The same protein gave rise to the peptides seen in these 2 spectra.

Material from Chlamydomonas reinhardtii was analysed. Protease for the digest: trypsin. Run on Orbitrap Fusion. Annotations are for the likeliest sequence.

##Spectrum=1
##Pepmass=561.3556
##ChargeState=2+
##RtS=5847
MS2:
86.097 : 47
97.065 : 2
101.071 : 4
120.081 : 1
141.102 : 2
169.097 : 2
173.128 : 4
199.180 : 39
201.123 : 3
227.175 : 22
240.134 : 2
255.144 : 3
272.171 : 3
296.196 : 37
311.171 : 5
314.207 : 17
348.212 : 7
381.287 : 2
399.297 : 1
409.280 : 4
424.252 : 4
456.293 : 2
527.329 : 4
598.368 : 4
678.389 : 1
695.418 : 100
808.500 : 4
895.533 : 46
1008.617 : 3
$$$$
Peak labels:
272.171,y2
456.293,y4
527.329,y5
598.368,y6
695.418,y7
348.212,y7^2
808.500,y8
895.533,y9
1008.617,y10
227.175,b2
314.207,b3
255.144,y2-17
678.389,y7-17
296.196,b3-18
409.280,b4-18
199.180,a2
141.102,internal PA-28
169.097,internal PA
173.128,internal IS-28
201.123,internal IS
240.134,internal PAA
311.171,internal PAAA
424.252,internal PAAAL
86.097,imm L/I
Proposed sequence: IISIPAAALPR (prob. 99%)

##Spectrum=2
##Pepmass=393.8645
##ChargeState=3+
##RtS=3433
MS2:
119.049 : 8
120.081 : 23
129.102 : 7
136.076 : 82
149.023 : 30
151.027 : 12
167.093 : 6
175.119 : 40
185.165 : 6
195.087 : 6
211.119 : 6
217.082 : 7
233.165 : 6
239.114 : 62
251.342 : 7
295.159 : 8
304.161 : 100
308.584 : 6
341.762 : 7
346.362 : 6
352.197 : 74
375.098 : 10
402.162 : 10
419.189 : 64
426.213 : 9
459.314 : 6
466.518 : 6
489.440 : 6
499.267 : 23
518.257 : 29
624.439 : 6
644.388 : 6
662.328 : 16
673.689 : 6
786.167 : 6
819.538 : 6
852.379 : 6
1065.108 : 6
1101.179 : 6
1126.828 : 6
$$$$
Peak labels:
175.119,y1
304.161,y2
419.189,y3
518.257,y4
239.114,b2
352.197,b3
499.267,b4
662.328,b5
402.162,y3-17
211.119,a2
120.081,imm F
136.076,imm Y
Proposed sequence: THIFYVDER (prob. 99%)

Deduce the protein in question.
6-phosphogluconolactonase (CHLRE_01g034400v5, A0A2K3E6Y0).

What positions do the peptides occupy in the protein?
THIFYVDER (171-179), IISIPAAALPR (228-238).

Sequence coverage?
The coverage comes to 20 of 370 residues, or 5%.